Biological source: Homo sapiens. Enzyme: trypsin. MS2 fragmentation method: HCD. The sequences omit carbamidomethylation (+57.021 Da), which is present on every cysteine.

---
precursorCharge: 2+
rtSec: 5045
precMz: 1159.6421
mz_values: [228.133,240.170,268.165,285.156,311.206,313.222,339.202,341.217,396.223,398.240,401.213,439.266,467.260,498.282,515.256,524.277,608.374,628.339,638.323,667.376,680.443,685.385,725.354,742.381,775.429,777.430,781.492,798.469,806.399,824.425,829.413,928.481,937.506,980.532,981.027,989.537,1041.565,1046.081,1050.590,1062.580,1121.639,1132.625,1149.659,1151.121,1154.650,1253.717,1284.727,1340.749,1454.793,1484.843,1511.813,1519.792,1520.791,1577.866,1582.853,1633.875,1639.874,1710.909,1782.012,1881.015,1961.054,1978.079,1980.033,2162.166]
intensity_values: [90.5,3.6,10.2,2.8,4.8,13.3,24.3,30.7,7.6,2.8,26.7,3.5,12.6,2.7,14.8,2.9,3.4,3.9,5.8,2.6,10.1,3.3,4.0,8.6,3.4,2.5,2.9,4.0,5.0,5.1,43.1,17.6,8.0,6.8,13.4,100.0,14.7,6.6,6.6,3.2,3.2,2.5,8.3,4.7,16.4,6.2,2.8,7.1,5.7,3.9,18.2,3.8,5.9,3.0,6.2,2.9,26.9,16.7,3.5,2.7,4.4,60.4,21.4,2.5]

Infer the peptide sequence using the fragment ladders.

The uncharged mass of the precursor at m/z 1159.6421 (2+) is 2317.270 Da.

y series (read from the C-terminus; start 19.018, water plus a proton):
y(n) 401.213: +382.195 = residues left unassigned
y(n) 515.256: +114.043 = N
y(n) 628.339: +113.083 = L/I
y(n) 742.381: +114.042 = N
y(n) 829.413: +87.032 = S
y(n) 928.481: +99.068 = V
y(n) 1041.565: +113.084 = L/I
y(n) 1154.650: +113.085 = L/I
y(n) 1253.717: +99.067 = V
y(n) 1340.749: +87.032 = S
y(n) 1454.793: +114.044 = N
y(n) 1511.813: +57.020 = G
y(n) 1582.853: +71.040 = A
y(n) 1639.874: +57.021 = G
y(n) 1710.909: +71.035 = A
y(n) 1881.015: +170.106 = maybe A + V, or G + L/I; order not shown
y(n) 1978.079: +97.064 = P
What is left from the last y ion to MH+: 340.20 = residues left unassigned

b series read N-terminus first; origin at a proton (1.007):
b2 228.133: +227.126 = maybe A + R, or L/I + N, or Q + V; order not shown
b3 341.217: +113.084 = L/I
b(n) 608.374: +267.157 = residues left unassigned

Combined: (227.126 Da)LP(170.106 Da)AGAGNSVLLVSNLN(382.195 Da). These steps give only the mass of each gap. L stands for leucine or isoleucine, which have the same mass.

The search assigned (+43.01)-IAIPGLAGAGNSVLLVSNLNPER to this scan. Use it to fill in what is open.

227.126 = (+43.01)-IA (calculated 227.127)
170.106 = GL (calculated 170.106)
382.195 = PER (calculated 382.196)
Whole peptide: calculated 2317.275 Da, measured 2317.270.

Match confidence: 99%
Peak annotations: 401.213 = y3 +PER, 515.256 = y4 +N, 628.339 = y5 +L, 742.381 = y6 +N, 829.413 = y7 +S, 928.481 = y8 +V, 1041.565 = y9 +L, 1154.650 = y10 +L, 1253.717 = y11 +V, 1340.749 = y12 +S, 1454.793 = y13 +N, 1511.813 = y14 +G, 1582.853 = y15 +A, 1639.874 = y16 +G, 1710.909 = y17 +A, 1881.015 = y19 +GL, 1978.079 = y20 +P, 989.537 = y20^2+, 1046.081 = y21^2+ +I, 228.133 = b2 +(+43.01)-IA, 341.217 = b3 +I, 608.374 = b6 +PGL, 725.354 = y6-17, 1961.054 = y20-17, 980.532 = y20-18^2+, 981.027 = y20-17^2+, 313.222 = a3, 1151.121 = parent-17^2+, 268.165 = internal-IPG, 339.202 = internal-AIPG, 396.223 = internal-PGLAG, 467.260 = internal-PGLAGA